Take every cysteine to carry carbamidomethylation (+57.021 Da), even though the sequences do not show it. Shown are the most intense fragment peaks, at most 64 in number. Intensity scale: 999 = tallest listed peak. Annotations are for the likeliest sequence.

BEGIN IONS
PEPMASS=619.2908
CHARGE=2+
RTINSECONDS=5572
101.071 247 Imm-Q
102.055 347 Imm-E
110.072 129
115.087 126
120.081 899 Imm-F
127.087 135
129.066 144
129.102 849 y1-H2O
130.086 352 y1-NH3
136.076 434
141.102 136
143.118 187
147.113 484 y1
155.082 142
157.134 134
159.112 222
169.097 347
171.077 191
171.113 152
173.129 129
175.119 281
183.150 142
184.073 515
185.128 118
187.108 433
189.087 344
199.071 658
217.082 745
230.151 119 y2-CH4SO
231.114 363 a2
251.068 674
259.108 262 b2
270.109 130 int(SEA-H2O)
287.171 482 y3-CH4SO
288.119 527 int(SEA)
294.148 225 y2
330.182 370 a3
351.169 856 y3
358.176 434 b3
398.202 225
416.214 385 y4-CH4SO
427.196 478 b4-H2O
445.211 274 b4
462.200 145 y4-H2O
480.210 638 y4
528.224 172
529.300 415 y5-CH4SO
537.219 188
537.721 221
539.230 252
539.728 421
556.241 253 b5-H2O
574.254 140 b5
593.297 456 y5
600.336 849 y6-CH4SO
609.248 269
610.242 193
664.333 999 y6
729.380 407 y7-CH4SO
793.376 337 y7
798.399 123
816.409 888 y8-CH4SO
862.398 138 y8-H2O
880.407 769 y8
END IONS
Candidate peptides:
1. [Gln->pyro-Glu]-QFVSEALEGM[Oxidation]K	firm, 99%
Molecular formula: C54H84N12O19S; Precursor error: -2.1 ppm; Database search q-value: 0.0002; Source protein: Uncharacterized protein (D9Q98_001862, A0A9D4TV81); Residues: 119-129; Neutral mass: 1236.567 Da

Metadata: Sample organism: Chlorella vulgaris. Recorded for this sample: material: whole cells; treatment: spark discharge; extract: pellet; time: directly processed. Proteolytic enzyme: trypsin. Data were collected with HCD fragmentation on Q Exactive.